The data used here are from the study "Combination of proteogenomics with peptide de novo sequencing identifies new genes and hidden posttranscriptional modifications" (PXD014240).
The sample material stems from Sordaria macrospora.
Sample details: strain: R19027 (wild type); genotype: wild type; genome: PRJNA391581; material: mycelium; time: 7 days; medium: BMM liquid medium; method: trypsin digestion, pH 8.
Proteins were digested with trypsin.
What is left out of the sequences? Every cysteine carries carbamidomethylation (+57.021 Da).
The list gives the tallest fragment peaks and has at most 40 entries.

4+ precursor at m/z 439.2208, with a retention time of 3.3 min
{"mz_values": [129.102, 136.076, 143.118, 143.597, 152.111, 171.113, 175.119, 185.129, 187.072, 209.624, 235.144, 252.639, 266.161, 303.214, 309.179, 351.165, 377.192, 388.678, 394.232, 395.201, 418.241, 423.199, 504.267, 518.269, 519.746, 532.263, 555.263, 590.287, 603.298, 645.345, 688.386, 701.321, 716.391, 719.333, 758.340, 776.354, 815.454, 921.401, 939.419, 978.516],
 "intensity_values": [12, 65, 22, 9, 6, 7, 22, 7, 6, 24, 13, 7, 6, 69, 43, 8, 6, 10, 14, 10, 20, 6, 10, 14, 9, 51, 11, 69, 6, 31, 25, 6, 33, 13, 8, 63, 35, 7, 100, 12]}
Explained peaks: 175.119 y1+, 303.214 y2+, 152.111 y2++, 418.241 y3+, 209.624 y3++, 590.287 y5+, 719.333 y6+, 776.354 y7+, 388.678 y7++, 939.419 y8+, 519.746 y9++, 555.263 y10++, 266.161 b2+, 395.201 b3+, 532.263 b4+, 645.345 b5+, 716.391 b6+, 815.454 b7+, 978.516 b8+, 518.269 b9++, 143.597 y2-NH3++, 701.321 y6-H2O+, 351.165 y6-H2O++, 758.340 y7-H2O+, 921.401 y8-H2O+, 603.298 y11-NH3++, 377.192 b3-H2O+, 504.267 a4+, 688.386 a6+, 143.118 internal AV-CO, 171.113 internal AV, 185.129 internal IA, 187.072 internal GE, 136.076 immonium Y
Top hit: HKEHIAVYGEGN(+0.98)DKR
Estimated probability: 98%
Other candidates: none
Modified residues: deamidation on N12
Chemical formula: C75H116N24O25
Error: -0.1 ppm
Share of listed intensity explained: 89%
Protein: Glutamine synthetase (SMACR_06609, A0A8S8ZPY6)
Protein positions: 282-296
Order taken from the database: H1-K2, G11-N12